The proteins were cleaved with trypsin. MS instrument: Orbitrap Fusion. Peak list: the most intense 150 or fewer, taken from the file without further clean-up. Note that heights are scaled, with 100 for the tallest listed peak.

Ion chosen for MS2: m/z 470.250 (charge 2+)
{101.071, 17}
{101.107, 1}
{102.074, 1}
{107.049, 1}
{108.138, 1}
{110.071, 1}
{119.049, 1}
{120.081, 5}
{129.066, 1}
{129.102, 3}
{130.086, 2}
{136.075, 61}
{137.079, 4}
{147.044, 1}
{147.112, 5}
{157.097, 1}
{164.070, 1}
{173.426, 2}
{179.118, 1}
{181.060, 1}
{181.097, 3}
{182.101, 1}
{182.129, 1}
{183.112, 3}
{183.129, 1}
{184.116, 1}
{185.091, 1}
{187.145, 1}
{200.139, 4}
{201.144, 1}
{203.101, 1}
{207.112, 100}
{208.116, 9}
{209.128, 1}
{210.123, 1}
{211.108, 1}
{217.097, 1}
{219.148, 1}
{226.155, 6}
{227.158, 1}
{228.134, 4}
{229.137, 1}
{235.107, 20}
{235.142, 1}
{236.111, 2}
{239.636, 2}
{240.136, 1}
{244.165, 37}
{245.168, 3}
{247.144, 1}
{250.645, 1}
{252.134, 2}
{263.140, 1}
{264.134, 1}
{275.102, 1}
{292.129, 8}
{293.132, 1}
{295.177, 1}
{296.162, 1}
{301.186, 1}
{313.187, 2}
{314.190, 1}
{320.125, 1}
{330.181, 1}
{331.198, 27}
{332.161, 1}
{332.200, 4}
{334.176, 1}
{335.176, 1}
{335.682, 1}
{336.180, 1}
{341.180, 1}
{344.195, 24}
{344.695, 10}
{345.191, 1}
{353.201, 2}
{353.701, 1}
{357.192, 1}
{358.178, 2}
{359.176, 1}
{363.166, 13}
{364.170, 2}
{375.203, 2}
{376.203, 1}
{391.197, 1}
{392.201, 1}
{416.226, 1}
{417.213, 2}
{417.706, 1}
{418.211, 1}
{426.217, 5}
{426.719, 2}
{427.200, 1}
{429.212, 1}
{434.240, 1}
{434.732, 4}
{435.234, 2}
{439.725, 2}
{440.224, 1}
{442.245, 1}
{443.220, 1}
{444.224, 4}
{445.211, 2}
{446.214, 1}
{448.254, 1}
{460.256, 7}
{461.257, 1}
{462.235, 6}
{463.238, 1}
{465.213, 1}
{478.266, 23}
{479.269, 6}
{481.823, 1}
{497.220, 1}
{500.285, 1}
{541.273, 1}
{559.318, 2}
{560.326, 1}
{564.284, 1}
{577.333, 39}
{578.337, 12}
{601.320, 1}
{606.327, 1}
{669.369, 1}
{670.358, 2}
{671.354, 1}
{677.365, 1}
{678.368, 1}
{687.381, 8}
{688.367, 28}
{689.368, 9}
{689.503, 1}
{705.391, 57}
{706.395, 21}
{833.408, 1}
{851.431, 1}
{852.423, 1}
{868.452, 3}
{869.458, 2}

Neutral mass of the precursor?
938.485 Da, i.e. (m/z − 1.00728) × 2.

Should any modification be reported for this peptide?
None to report.

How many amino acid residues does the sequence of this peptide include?
The peptide has 8 residues.

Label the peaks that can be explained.
101.071 Q immonium, 101.107 K immonium, 102.074 Q immonium 13C, 120.081 F immonium, 129.102 y1-H2O+, 130.086 y1-NH3+, 136.075 Y immonium, 137.079 Y immonium 13C, 147.112 y1+, 157.097 internal SP-CO, 185.091 internal SP, 200.139 internal QV-CO, 201.144 internal QV-CO 13C, 207.112 a2+, 208.116 a2+ 13C, 217.097 b2-H2O+, 219.148 internal VF-CO, 226.155 y2-H2O+, 227.158 y2-H2O+ 13C, 228.134 internal QV, 229.137 internal QV 13C, 235.107 b2+, 236.111 b2+ 13C, 239.636 y4++, 240.136 y4++ 13C, 244.165 y2+, 245.168 y2+ 13C, 247.144 internal VF, 264.134 internal YQ-CO, 292.129 internal YQ, 293.132 internal YQ 13C, 313.187 y3-H2O+, 314.190 y3-H2O+ 13C, 331.198 y3+, 332.161 internal FSP, 332.200 y3+ 13C, 334.176 internal VFS, 344.195 y6-H2O++, 344.695 y6-H2O++ 13C, 353.201 y6++, 353.701 y6++ 13C, 363.166 b3+, 364.170 b3+ 13C, 375.203 internal QVF, 376.203 internal QVF 13C, 391.197 internal YQV, 392.201 internal YQV 13C, 426.217 y7-NH3++, 426.719 y7-NH3++ 13C, 434.240 a4+, 434.732 y7++, 435.234 y7++ 13C, 444.224 b4-H2O+, 445.211 b4-NH3+, 446.214 b4-NH3+ 13C, 460.256 y4-H2O+, 461.257 y4-H2O+ 13C, 462.235 b4+, 463.238 b4+ 13C, 478.266 y4+, 479.269 y4+ 13C, 559.318 y5-H2O+, 560.326 y5-H2O+ 13C, 577.333 y5+, 578.337 y5+ 13C, 687.381 y6-H2O+, 688.367 y6-NH3+, 689.368 y6-NH3+ 13C, 705.391 y6+, 706.395 y6+ 13C, 851.431 y7-NH3+, 868.452 y7+, 869.458 y7+ 13C

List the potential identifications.
AYQVFSPK
Assignment confidence: very high, 99%

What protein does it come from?
DUF3798 domain-containing protein (WMQ36_17740, A0ABV1D8V6, Enterocloster hominis), residues 371 to 378.

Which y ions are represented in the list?
y1, y2, y3, y4, y5, y6 and y7.